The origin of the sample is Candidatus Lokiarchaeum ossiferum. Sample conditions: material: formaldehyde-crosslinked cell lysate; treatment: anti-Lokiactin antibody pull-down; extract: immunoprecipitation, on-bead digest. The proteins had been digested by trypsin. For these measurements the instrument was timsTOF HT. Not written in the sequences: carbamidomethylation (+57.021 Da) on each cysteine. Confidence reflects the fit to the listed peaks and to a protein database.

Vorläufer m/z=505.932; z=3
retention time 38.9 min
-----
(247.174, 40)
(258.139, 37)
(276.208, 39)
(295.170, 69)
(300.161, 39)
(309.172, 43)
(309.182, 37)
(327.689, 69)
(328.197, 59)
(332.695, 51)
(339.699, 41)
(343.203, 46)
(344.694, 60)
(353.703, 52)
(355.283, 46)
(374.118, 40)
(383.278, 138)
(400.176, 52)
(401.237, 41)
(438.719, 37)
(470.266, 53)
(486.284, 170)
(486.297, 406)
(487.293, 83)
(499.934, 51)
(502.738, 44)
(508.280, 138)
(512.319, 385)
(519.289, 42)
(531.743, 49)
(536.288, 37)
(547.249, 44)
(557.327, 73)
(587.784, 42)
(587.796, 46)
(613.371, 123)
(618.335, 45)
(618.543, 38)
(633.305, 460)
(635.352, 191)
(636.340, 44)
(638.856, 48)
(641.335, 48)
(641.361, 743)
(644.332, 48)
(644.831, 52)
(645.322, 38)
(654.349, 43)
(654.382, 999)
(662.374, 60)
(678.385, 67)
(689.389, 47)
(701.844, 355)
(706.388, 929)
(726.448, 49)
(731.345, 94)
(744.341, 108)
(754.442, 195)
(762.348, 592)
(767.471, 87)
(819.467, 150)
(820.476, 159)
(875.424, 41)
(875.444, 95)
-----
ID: RIIEELEDEELK
P(correct): 90%
Molecular formula: C65H110N16O25 | Theoretical neutral mass: 1514.7828 Da | Protein match: DUF655 domain-containing protein (NEF87_002939, A0ABY6HVR9) | Position in protein: 209-220 | Organism: Candidatus Lokiarchaeum | Precursor neutral mass: 1514.774 Da
Identified fragments:
| m/z | ion |
|---|---|
| 641.36 | b5 |
| 762.35 | y6 |
| 633.31 | y5 |
| 512.32 | b4 |
| 754.44 | b6 |
| 383.28 | b3 |
| 744.34 | y6-H2O |
| 875.44 | y7 |
| 499.93 | precursor-H2O+++ |
| 726.45 | a6 |
| 355.28 | a3 |
| 502.74 | y8++ |
| 374.12 | internal EDE |